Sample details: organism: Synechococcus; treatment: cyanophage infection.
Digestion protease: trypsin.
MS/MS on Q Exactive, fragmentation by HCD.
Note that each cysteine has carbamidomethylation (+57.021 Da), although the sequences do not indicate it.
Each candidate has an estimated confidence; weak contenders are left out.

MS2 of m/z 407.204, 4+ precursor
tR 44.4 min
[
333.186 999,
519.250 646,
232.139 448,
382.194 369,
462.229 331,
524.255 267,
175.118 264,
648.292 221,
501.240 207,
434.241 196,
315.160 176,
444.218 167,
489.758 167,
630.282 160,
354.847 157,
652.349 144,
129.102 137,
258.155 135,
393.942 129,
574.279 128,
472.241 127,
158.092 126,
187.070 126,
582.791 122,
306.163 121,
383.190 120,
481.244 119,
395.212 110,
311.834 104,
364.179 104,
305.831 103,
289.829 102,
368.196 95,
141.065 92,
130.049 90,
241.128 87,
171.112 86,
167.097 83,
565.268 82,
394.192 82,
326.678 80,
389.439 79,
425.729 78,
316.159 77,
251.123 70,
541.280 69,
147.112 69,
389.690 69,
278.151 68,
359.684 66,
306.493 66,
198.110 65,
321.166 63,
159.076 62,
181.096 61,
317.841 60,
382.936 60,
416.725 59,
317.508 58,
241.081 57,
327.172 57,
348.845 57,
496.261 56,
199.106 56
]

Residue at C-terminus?
Arginine, i.e. R.

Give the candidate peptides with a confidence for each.
TRHEKPTQEGETGR
Probability: 99%

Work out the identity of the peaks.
{"141.07": "int(TG-H2O)", "158.09": "y1-NH3", "159.08": "int(TG)", "167.10": "y3(2+)", "171.11": "int(PT-CO)", "175.12": "y1", "181.10": "int(PT-H2O)", "187.07": "int(EG)", "198.11": "b3(2+)", "199.11": "int(PT)", "232.14": "y2", "241.13": "b2-NH3", "251.12": "y5-H2O(2+)", "258.16": "b2", "316.16": "y3-NH3", "326.68": "b5(2+)", "333.19": "y3", "395.21": "b3", "416.73": "b7-H2O(2+)", "425.73": "b7(2+)", "444.22": "y4-H2O", "462.23": "y4", "481.24": "b8-NH3(2+)", "489.76": "b8(2+)", "496.26": "a4", "501.24": "y5-H2O", "519.25": "y5", "524.26": "b4", "574.28": "b10-NH3(2+)", "582.79": "b10(2+)", "630.28": "y6-H2O", "648.29": "y6", "652.35": "b5"}

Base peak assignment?
m/z 333.186, ion y3, the last 3 residues (TGR), charge 1+.

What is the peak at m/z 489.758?
The peak at m/z 489.758 is the ion b8(2+), which here means the first 8 residues (TRHEKPTQ), charge 2+.